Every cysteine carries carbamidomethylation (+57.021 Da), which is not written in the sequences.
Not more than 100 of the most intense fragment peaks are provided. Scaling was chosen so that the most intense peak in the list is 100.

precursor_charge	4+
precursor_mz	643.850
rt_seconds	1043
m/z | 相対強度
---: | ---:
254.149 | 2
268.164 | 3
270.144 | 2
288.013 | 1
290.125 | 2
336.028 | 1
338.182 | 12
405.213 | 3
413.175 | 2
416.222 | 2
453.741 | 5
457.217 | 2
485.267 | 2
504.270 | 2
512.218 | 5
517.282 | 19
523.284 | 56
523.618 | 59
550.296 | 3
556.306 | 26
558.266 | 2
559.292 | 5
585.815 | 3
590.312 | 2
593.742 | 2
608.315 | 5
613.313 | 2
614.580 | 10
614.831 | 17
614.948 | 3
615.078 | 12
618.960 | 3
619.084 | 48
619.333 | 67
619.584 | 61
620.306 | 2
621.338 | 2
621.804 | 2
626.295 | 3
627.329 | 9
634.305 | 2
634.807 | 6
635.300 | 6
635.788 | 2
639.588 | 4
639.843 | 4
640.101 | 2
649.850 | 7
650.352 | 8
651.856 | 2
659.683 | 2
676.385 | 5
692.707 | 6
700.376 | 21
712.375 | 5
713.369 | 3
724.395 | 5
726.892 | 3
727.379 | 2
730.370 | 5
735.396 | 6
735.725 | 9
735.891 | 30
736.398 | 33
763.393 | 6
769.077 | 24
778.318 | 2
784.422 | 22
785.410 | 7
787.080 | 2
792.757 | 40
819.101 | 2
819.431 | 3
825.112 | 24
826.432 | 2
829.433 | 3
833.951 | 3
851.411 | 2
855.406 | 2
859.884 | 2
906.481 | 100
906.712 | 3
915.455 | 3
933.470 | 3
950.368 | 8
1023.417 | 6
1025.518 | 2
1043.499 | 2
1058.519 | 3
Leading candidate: VPATQVRPPTPGRPPDPPPAGAPGSR (probable, 90%)
PTMs: none
Monoisotopic mass: 2571.3670 Da
Explained intensity: 49%
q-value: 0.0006
Taxon: Myxococcus xanthus
Fragment assignments:
mz,ion
416.22,y4
712.38,y8
405.21,y9(2+)
906.48,y10
453.74,y10(2+)
608.32,y13(2+)
763.39,y16(2+)
659.68,y20(3+)
692.71,y21(3+)
735.40,y22(3+)
769.08,y23(3+)
792.76,y24(3+)
825.11,y25(3+)
619.08,y25(4+)
268.16,b3
833.95,b16(2+)
556.31,b16(3+)
639.59,prec-NH3(4+)
270.14,internal-PAT
619.33,y25(4+) iso1
619.58,y25(4+) iso2
639.84,prec-NH3(4+) iso1
735.73,y22(3+) iso1

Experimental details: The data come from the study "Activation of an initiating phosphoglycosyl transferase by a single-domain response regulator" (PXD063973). This one is from Myxococcus xanthus DK 1622. Proteolysis was carried out with trypsin. Spectra were recorded on Orbitrap Exploris 480 using HCD fragmentation.